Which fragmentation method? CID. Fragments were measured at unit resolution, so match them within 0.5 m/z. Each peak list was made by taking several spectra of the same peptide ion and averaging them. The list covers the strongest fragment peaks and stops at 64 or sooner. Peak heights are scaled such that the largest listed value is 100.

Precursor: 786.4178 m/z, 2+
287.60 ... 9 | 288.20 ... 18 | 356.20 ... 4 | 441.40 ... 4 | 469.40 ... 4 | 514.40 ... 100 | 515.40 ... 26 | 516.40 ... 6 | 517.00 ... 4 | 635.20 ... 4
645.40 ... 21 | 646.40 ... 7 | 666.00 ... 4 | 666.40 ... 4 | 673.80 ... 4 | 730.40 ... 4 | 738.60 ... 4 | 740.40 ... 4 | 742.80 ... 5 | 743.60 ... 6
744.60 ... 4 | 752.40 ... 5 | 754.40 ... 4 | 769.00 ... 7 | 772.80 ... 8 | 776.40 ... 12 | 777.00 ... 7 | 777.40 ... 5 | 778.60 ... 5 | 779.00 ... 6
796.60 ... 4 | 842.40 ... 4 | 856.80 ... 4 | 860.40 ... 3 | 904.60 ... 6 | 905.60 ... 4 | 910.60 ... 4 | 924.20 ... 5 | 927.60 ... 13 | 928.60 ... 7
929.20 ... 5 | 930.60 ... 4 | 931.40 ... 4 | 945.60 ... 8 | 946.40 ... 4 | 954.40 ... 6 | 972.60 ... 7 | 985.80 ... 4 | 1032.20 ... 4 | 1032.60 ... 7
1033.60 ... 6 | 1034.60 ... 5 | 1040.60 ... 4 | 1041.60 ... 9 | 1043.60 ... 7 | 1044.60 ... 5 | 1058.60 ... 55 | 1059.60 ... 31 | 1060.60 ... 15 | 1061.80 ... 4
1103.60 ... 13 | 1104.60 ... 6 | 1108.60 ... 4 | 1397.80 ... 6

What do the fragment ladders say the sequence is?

Neutral precursor mass: 1570.821 Da, from m/z 786.4178 at charge 2+.

Here is the y series, read from the C-terminus and starting from water plus a proton (19.018):
y2 288.20: +269.18 = a gap that could be L/I + R
y4 514.40: +226.20 = a gap that could be E + P, or L/I + L/I
y5 645.40: +131.00 = M
y6 776.40: +131.00 = M
y7 904.60: +128.20 = K/Q
y8 1032.60: +128.00 = K/Q
y9 1103.60: +71.00 = A
MH+ exceeds the last y ion by 468.23, corresponding to a gap, not read here

With a proton (1.007) as the starting point, the b ladder from the N-terminus reads:
b ion 356.20: +355.19 = a gap, not read here
b ion 469.40: +113.20 = L/I
b ion 796.60: +327.20 = a gap, not read here
b ion 927.60: +131.00 = M
b ion 1058.60: +131.00 = M
b ion 1397.80: +339.20 = a gap, not read here
End of the b ladder to MH+ - H2O: 156.02 = R

Across the two ladders, b 1397.80 to the complement of y 288.20: 113.16 = L/I

That gives (355.19 Da)LA(K/Q)(K/Q)MM(226.20 Da)LR; these steps do not settle the rest. Mass does not tell L from I, so L stands for either.

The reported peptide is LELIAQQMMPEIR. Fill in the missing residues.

- LEL: calculated 355.211, observed 355.19
- PE: calculated 226.095, observed 226.20
The whole peptide comes to 1570.821 Da, against 1570.821 measured.

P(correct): 99%
Fragment annotation: y4 (514.40), b9 (1058.60), b9 isotope (1059.60), y4 isotope (515.40), y5 (645.40), y2 (288.20), y9 (1103.60), b8 (927.60), y6 (776.40), b9-NH3 (1041.60), b8 isotope (928.60), y8 (1032.60), y5 isotope (646.40), y7 (904.60), y9 isotope (1104.60), b12 (1397.80), y8 isotope (1033.60), b7-H2O (778.60), b4 (469.40), y8++ (517.00), b9-H2O (1040.60), b8-NH3 (910.60), b3 (356.20), y7 isotope (905.60), b7 (796.60), a4 (441.40)